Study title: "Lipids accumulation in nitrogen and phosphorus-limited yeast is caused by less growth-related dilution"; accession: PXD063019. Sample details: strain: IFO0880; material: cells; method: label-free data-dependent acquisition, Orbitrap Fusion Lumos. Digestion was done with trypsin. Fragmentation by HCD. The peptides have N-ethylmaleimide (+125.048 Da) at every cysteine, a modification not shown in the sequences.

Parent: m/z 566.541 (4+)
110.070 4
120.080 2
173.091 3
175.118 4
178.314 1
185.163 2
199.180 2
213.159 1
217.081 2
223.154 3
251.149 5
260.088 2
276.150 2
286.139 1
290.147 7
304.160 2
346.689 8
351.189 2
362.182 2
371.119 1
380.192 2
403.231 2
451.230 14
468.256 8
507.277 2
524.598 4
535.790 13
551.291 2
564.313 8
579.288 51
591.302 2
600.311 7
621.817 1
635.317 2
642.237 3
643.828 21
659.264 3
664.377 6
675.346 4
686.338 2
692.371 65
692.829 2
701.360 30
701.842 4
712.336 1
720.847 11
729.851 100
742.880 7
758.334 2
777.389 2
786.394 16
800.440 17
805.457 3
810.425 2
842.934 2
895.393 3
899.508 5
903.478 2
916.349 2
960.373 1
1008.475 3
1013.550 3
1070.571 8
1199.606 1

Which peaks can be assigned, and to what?
110.070 = immonium H | 120.080 = immonium F | 175.118 = y1 | 217.081 = SE internal | 223.154 = a2 | 251.149 = b2 | 260.088 = GDS internal | 286.139 = IGD internal | 290.147 = b5^2 | 304.160 = y2 | 346.689 = b6^2 | 351.189 = y5^2 | 362.182 = b3-18 | 380.192 = b3 | 403.231 = b7^2 | 451.230 = b4 | 507.277 = y8^2 | 524.598 = y14^3 | 535.790 = y9^2 | 551.291 = a5 | 564.313 = y4 | 579.288 = b5 | 591.302 = y10-18^2 | 600.311 = y10^2 | 635.317 = y11-17^2 | 643.828 = y11^2 | 664.377 = a6 | 675.346 = b6-17 | 692.371 = b6 | 692.829 = y12-17^2 | 720.847 = y13-18^2 | 729.851 = y13^2 | 777.389 = y14-18^2 | 786.394 = y14^2 | 800.440 = y6 | 805.457 = b7 | 842.934 = y15^2 | 899.508 = y7 | 1013.550 = y8 | 1070.571 = y9 | 1199.606 = y10

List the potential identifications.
{"HIEAQLIGDSEGNVVHLFER": "99%"}

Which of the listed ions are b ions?
b2, b3, b4, b5, b6 and b7.

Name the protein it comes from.
Pyruvate carboxylase (RHTO0S_04e00980g, A0A061ANB3, Rhodotorula toruloides), residues 245 to 264 (shared; other genes: 2).

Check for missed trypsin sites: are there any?
No.